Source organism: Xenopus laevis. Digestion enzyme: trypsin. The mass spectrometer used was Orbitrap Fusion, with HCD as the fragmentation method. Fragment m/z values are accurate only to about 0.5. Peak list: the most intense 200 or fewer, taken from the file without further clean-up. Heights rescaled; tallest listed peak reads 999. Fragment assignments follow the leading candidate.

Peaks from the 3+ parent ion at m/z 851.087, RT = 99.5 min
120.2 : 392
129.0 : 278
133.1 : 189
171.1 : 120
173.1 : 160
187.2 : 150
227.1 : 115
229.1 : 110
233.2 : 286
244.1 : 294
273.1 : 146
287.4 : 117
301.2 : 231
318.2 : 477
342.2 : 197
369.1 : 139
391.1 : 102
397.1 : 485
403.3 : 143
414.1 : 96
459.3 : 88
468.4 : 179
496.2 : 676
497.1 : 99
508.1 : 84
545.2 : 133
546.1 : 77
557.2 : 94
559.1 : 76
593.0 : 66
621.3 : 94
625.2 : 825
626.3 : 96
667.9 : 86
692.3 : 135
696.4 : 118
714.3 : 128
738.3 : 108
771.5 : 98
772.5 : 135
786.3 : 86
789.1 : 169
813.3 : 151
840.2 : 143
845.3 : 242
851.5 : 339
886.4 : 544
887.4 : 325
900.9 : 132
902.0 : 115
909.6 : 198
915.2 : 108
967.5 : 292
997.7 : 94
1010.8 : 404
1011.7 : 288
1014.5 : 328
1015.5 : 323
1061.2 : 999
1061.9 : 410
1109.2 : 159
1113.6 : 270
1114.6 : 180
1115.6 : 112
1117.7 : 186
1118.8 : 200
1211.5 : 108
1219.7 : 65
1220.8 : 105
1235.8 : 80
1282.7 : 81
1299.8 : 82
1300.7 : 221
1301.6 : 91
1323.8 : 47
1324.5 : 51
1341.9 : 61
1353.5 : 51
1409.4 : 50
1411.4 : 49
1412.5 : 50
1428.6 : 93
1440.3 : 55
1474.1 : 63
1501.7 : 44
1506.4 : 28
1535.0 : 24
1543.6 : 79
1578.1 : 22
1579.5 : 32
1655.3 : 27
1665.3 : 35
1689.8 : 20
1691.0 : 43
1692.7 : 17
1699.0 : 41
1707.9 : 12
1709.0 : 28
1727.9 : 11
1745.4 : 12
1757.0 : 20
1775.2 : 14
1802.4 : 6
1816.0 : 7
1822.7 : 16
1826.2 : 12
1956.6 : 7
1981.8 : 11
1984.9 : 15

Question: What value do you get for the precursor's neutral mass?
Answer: 2550.239 Da, i.e. (m/z − 1.00728) × 3.

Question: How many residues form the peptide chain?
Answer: The peptide is 22 residues long.

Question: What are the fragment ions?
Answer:
244.1	y2+
301.2	y3+
414.1	y4+
545.2	y5+
273.1	y5++
886.4	y8+
1014.5	y9+
1113.6	y10+
557.2	y10++
1299.8	y11+
714.3	y12++
1689.8	y14+
909.6	y15++
1010.8	y17++
1061.2	y18++
1117.7	y19++
1219.7	y21++
813.3	y21+++
171.1	b2+
318.2	b3+
129.0	y1-H2O+
227.1	y2-NH3+
900.9	y15-NH3++ or y15-H2O++
120.2	imm F
887.4	y8+ 13C
1114.6	y10+ 13C

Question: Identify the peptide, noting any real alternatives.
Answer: LGFLTSDQFDQWVKPEDMLGPK - 99%